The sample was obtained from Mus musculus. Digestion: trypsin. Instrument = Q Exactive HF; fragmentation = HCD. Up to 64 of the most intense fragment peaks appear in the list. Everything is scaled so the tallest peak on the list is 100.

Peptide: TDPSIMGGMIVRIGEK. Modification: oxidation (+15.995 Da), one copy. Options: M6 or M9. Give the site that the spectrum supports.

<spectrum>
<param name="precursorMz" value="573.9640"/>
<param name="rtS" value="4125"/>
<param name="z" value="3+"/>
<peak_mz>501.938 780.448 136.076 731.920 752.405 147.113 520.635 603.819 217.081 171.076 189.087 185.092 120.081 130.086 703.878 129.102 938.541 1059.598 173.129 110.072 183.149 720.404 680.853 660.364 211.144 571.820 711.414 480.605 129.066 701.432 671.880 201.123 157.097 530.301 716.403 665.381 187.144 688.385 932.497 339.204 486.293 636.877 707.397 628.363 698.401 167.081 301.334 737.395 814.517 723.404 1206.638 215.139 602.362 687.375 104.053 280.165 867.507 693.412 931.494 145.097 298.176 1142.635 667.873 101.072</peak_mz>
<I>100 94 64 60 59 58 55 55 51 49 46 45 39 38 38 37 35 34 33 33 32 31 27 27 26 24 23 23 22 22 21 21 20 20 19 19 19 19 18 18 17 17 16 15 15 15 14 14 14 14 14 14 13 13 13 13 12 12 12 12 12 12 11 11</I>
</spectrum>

Looking at y10++ at 530.301 and y10 at 1059.598, the match is with M6, not with M9. The site is M6, that is, TDPSIM[+15.9949]GGMIVRIGEK.

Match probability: 0.99
What each peak is: 501.94 y14+++, 752.41 y14++, 147.11 y1, 603.82 y11++, 217.08 b2, 189.09 a2, 130.09 y1-NH3, 703.88 y13++, 129.10 y1-H2O, 1059.60 y10, 720.40 y14-CH4SO++, 660.36 y12++, 571.82 y11-CH4SO++, 701.43 y6, 671.88 y13-CH4SO++, 530.30 y10++, 628.36 y12-CH4SO++, 814.52 y7, 1206.64 y11, 602.36 y5, 104.05 immonium M, 280.17 int(PSI-H2O), 298.18 int(PSI), 1142.64 y11-CH4SO